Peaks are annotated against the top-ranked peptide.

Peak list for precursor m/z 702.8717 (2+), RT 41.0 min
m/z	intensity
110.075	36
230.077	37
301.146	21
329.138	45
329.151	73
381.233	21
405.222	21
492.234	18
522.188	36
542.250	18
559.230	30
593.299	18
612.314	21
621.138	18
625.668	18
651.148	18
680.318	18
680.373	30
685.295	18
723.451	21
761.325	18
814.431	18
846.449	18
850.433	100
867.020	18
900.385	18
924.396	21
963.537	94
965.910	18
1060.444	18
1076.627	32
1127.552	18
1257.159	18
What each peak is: 230.08 = b2, 301.15 = a3, 329.15 = b3, 405.22 = y4, 492.23 = y5, 593.30 = y6, 612.31 = b6, 680.32 = y7, 850.43 = y9, 963.54 = y10, 1076.63 = y11
Candidate peptides:
- NDVLIGISTSGNSK | almost certain
Modified residues: none | Chemical formula: C58H101N17O23 | Theoretical neutral mass: 1403.7256 Da | Mass error: +2.3 ppm | Backbone bonds with an ion: 9 of 13 | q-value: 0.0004 | Protein match: Phosphoheptose isomerase (gmhA, O25528) | Location: 111-124 | Species: Helicobacter pylori | Neutral mass: 1403.729 Da

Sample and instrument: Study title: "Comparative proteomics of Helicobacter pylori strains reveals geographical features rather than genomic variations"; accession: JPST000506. Conditions of this sample: organism: Helicobacter pylori. Digestion of the proteins employed trypsin.